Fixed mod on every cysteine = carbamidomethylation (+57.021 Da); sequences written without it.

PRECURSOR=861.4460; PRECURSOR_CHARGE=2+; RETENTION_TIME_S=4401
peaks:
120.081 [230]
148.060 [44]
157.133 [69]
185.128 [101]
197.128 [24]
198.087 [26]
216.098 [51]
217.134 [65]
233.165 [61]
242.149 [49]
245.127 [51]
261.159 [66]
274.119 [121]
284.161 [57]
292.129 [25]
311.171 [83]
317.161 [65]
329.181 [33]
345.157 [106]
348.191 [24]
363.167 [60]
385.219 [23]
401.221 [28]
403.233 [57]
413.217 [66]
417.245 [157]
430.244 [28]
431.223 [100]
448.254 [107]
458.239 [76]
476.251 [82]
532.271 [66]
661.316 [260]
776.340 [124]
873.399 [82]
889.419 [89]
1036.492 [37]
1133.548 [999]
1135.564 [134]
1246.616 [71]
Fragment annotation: 148.060 (y1 +E), 417.245 (y3 +RL), 532.271 (y4 +D), 661.316 (y5 +E), 776.340 (y6 +D), 889.419 (y7 +L), 1036.492 (y8 +F), 1133.548 (y9 +P), 1246.616 (y10 +L), 185.128 (b2 +IA), 242.149 (b3 +G), 329.181 (b4 +S), 476.251 (b5 +F), 311.171 (b4-18), 458.239 (b5-18), 157.133 (a2), 448.254 (a5), 198.087 (internal AGS-18), 216.098 (internal AGS), 217.134 (internal PF-28), 233.165 (internal FL-28), 245.127 (internal PF), 261.159 (internal FL), 274.119 (internal GSF-18), 292.129 (internal GSF), 348.191 (internal SFL), 363.167 (internal AGSF), 385.219 (internal DRL), 120.081 (imm F)
Best candidate: IAGSFLPFLDEDRLE (prob. 90%)
Modified residues: none | Precursor mass error: +5.9 ppm | Intensity explained: 81% | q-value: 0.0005 | Source protein: Deoxynucleoside triphosphate triphosphohydrolase SAMHD1 (Samhd1, Q60710) | Protein positions: 105-119 | Taxon: Mus musculus | Precursor neutral mass: 1720.877 Da | Residues whose order the peaks leave open: I1-A2, R13-L14

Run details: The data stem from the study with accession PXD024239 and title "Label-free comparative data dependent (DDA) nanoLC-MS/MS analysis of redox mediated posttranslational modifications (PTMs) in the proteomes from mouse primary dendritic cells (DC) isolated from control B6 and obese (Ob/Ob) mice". The sample originates from Mus musculus. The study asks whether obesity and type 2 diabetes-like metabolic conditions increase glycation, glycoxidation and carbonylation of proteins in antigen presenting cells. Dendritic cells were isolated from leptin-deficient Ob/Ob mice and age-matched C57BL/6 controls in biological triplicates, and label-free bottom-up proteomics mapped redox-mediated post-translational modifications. The digest was prepared with trypsin. Spectra from Q Exactive HF.